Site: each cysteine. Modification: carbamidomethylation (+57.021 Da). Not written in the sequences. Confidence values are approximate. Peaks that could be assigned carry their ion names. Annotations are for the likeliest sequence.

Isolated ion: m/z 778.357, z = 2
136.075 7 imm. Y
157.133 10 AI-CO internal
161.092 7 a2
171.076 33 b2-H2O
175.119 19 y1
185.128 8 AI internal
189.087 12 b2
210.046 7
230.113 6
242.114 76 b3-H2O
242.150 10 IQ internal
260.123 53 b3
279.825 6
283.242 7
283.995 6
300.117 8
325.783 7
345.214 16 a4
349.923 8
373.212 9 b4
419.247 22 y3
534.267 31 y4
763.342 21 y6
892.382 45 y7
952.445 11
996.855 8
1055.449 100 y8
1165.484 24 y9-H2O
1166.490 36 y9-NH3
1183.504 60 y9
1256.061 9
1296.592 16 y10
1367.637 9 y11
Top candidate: TSAIQYENDDIMR
Estimated probability: 0.99
Calculated monoisotopic mass: 1554.6984 Da
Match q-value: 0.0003

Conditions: The digesting enzyme was trypsin. These are HCD spectra acquired on Q Exactive HF.